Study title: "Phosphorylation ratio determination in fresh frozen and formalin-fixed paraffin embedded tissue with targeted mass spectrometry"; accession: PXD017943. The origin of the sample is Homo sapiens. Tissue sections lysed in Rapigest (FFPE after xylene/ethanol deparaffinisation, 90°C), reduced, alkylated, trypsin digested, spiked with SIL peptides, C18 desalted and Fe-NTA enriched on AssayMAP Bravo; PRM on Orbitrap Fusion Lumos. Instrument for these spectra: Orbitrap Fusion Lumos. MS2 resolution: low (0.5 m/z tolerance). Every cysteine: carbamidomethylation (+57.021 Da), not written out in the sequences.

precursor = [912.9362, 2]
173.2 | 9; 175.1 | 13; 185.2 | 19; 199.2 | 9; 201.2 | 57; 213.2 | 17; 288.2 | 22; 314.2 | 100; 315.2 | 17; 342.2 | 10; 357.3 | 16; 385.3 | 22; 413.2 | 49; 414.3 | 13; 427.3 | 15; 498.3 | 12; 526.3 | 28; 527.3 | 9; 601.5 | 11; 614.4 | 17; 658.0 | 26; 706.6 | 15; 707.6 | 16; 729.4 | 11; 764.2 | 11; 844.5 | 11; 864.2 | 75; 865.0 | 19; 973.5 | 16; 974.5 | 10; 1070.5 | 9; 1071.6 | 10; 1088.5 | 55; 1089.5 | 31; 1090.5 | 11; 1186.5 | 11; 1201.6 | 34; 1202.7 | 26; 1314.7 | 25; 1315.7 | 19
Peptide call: AELVLIDEDDEKS[Phospho]LR (near certain, 99%)
PTMs: phosphorylation on S13; Chemical formula: C74H126N19O32P; Calculated mass: 1823.8554 Da; Precursor mass error: +1.3 ppm; Matched intensity: 84%; Bonds covered: 8 of 14
Explained peaks: a2 at 173.2, y1 at 175.1, b2 at 201.2, y2 at 288.2, b3 at 314.2, y3-H3PO4 at 357.3, a4 at 385.3, b4 at 413.2, b4 13C at 414.3, a5 at 498.3, b5 at 526.3, b5 13C at 527.3, y10-H3PO4²⁺ at 601.5, y5-H3PO4 at 614.4, y11-H3PO4²⁺ at 658.0, y12-H3PO4²⁺ at 707.6, y6-H3PO4 at 729.4, y13-H3PO4²⁺ at 764.2, y7-H3PO4 at 844.5, precursor-H3PO4²⁺ at 864.2, y8-H3PO4 at 973.5, y8-H3PO4 13C at 974.5, y8 at 1071.6, y9-H3PO4 at 1088.5, y9-H3PO4 13C at 1089.5, y9 at 1186.5, y10-H3PO4 at 1201.6, y10-H3PO4 13C at 1202.7, y11-H3PO4 at 1314.7, y11-H3PO4 13C at 1315.7